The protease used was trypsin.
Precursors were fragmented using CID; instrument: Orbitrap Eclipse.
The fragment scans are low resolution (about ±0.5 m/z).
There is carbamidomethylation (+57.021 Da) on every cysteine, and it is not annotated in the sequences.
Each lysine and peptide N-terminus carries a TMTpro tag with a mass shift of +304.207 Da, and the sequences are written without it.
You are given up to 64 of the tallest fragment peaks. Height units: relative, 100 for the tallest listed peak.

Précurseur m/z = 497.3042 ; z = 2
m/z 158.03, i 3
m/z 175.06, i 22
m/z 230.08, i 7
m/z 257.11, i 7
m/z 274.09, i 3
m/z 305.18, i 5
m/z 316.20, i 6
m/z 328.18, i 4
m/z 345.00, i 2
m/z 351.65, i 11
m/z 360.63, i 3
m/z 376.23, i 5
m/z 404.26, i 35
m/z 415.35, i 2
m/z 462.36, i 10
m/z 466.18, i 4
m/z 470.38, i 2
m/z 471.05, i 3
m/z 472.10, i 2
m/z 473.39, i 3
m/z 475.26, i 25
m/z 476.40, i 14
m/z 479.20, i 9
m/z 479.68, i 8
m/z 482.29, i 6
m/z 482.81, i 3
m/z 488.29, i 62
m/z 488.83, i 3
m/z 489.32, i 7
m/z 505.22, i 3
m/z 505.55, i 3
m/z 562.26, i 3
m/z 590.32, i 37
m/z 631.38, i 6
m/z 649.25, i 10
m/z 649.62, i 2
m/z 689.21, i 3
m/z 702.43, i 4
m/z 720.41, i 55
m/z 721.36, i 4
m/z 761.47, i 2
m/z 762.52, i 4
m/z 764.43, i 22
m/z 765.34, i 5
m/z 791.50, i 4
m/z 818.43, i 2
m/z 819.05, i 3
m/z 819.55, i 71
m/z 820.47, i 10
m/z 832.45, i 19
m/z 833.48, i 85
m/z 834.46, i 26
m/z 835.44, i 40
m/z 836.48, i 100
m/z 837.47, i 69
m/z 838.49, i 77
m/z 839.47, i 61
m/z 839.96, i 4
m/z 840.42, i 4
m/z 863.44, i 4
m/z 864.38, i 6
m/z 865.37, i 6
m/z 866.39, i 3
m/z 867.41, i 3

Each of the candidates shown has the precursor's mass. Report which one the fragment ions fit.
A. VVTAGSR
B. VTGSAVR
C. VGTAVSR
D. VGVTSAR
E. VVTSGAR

B, peptide VTGSAVR. b and y ion matches: 4 for A, 11 for B, 5 for C, 4 for D and 4 for E.

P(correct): 99%
Marked peaks: {"y1": 175.06, "y2": 274.09, "y6": 590.32, "b1": 404.26, "b2": 505.22, "b3": 562.26, "b4": 649.25, "b5": 720.41, "b6": 819.55, "y2-NH3": 257.11, "y3-NH3": 328.18, "b4-H2O": 631.38, "b5-H2O": 702.43, "a1": 376.23, "a6": 791.50, "p-H2O²⁺": 488.29, "b5 13C": 721.36, "b6 13C": 820.47}